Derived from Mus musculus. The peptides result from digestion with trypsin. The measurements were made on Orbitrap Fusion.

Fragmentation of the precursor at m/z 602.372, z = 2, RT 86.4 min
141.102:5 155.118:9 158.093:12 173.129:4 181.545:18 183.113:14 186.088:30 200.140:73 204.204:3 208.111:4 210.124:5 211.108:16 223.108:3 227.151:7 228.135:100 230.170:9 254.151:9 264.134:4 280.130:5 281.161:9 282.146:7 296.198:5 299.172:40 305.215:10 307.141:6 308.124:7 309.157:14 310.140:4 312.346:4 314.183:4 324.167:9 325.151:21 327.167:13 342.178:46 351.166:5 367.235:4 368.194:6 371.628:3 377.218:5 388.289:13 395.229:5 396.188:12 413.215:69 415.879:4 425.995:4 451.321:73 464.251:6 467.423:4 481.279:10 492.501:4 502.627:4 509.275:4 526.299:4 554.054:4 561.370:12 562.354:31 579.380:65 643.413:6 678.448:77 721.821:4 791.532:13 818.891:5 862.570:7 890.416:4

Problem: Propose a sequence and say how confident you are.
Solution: NLNAIVQK(+304.21)
P(correct): 0.99

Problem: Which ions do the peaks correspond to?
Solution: 158.093 (int(NA-CO)) | 186.088 (int(NA)) | 200.140 (a2) | 210.124 (b2-H2O) | 211.108 (b2-NH3) | 228.135 (b2) | 299.172 (int(LNA)) | 305.215 (cleaved tag) | 314.183 (a3) | 324.167 (b3-H2O) | 325.151 (b3-NH3) | 342.178 (b3) | 396.188 (b4-NH3) | 413.215 (b4) | 451.321 (y1) | 509.275 (b5-NH3) | 526.299 (b5) | 561.370 (y2-H2O) | 562.354 (y2-NH3) | 579.380 (y2) | 678.448 (y3) | 791.532 (y4) | 862.570 (y5)

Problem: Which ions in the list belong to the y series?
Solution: y1, y2, y3, y4 and y5.

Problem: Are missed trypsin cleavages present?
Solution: The peptide contains none.